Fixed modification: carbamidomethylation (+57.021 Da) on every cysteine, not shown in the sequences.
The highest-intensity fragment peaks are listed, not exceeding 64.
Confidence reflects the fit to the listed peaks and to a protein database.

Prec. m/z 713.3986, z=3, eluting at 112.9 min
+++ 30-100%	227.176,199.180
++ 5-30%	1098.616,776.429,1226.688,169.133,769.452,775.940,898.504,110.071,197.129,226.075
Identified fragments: 769.452 [y7]; 898.504 [y8]; 1098.616 [y10]; 1226.688 [y11]; 775.940 [y14^2]; 227.176 [b2]; 199.180 [a2]; 169.133 [internal-PV-CO]; 197.129 [internal-PV]; 110.071 [immonium H]
Best hit: LLVFDPVQQSLESVVSHLK
How sure: 0.90
Mods: none | Molecular formula: C98H160N24O29 | Calculated monoisotopic mass: 2137.1783 Da | Error: -2.0 ppm | Protein: histone acetyltransferase (LOC101261878, A0A3Q7F0W5) | Location: 290-308 | Precursor neutral mass: 2137.174 Da | Order taken from the database: V3-D5, P6-Q8, S10-L11, S13-K19

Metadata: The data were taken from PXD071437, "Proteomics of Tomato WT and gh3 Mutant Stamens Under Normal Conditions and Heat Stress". Species: Solanum lycopersicum. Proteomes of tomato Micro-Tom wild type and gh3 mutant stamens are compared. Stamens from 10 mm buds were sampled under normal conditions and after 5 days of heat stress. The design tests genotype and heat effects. The sample: strain: Micro-Tom; material: stamens from 10 mm floral buds. Digested with trypsin. Analysis was carried out on Q Exactive.